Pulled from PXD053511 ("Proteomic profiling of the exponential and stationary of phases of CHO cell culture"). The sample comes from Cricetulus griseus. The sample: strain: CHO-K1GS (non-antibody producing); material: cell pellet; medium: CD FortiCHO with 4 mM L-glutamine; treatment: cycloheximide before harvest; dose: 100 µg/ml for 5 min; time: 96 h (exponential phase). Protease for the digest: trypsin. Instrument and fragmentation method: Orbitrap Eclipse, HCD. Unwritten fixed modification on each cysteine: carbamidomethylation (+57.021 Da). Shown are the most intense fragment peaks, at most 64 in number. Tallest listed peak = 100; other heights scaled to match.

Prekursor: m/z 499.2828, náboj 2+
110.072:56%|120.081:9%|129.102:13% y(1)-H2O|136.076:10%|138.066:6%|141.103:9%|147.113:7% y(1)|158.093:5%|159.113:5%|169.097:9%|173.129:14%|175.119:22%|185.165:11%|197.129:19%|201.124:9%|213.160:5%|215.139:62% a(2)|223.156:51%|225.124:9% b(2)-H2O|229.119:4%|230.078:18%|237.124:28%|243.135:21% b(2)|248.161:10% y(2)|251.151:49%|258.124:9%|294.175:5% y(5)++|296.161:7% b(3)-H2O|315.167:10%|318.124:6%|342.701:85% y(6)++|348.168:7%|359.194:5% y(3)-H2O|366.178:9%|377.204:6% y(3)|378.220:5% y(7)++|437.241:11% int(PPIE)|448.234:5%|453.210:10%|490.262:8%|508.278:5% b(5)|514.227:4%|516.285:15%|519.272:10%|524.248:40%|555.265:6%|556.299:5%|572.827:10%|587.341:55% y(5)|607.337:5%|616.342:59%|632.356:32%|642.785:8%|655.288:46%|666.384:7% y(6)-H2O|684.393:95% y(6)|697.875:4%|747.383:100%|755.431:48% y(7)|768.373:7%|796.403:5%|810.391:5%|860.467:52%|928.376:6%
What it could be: {"EIAPPIETK": "secure, 99%"}
Precursor mass error: +1.9 ppm
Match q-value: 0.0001
Precursor neutral mass: 996.551 Da
Residues whose order the peaks leave open: E1-I2
Looks chimeric with: HLDLALCR, charge 2, m/z 499.27; its peaks: y(1) = 175.12 | b(2) = 251.15 | b(3) = 366.18 | y(3) = 448.23 | y(4) = 519.27 | y(5) = 632.36 | y(6) = 747.38 | y(7) = 860.47